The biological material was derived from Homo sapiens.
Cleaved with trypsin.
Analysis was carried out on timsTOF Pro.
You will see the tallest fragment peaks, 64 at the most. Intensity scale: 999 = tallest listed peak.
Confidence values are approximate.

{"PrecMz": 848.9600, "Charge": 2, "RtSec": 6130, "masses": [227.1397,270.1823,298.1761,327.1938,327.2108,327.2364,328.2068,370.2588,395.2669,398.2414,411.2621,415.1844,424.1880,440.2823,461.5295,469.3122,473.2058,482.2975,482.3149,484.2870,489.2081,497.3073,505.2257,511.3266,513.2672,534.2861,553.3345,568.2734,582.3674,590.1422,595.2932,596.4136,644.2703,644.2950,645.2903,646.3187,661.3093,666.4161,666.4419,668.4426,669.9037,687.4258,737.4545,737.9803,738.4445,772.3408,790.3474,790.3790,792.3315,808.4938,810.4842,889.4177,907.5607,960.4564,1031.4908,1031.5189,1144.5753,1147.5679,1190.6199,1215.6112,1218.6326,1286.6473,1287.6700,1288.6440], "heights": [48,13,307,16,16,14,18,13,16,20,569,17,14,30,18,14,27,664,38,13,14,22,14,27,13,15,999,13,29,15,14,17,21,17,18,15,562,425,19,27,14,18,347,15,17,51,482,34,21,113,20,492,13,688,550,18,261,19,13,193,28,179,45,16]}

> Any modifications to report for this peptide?
Affirmative: acetylation on the N-terminus and propionamide on C14.

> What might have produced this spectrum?
[+42.0106]-ALALAALAAVEPAC[+71.0371]GSR - confident

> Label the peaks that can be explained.
- 553.33: b6
- 960.46: y9
- 482.30: b5
- 411.26: b4
- 661.31: y6
- 1031.49: y10
- 889.42: y8
- 790.35: y7
- 666.42: b7
- 737.45: b8
- 298.18: b3
- 1144.58: y11
- 1215.61: y12
- 1286.65: y13
- 808.49: b9
- 772.34: y7-H2O
- 227.14: b2
- 907.56: b10
- 270.18: a3